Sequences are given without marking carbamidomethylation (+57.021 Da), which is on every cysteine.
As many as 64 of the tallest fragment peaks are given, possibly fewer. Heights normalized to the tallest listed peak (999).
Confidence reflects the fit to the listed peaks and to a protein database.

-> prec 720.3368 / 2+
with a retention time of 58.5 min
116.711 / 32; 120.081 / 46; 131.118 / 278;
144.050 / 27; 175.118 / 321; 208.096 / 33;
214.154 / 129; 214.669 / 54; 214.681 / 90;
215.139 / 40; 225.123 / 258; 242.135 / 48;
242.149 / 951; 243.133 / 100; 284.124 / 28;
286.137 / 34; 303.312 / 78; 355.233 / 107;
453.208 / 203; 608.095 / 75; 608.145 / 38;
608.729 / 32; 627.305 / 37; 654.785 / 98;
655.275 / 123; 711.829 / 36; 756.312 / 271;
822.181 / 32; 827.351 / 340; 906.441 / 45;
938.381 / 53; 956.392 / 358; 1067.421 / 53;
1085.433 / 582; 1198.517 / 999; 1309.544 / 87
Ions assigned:
mz,ion
175.118,y1+
214.154,a2+
215.139,IE-CO internal
225.123,b2-NH3+
242.149,b2+
243.133,IE internal
355.233,b3+
453.208,y3+
654.785,y11-H2O++
756.312,y6+
827.351,y7+
938.381,y8-H2O+
956.392,y8+
1067.421,y9-H2O+
1085.433,y9+
1198.517,y10+
1309.544,y11-NH3+
Top hit: LQIEEATSDYDR 0.99
Chemical formula: C60H94N16O25; Calculated monoisotopic mass: 1438.6576 Da; Explained intensity: 81%; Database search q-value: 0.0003

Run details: Protease used: trypsin. Mass spectrometer used: Q Exactive HF.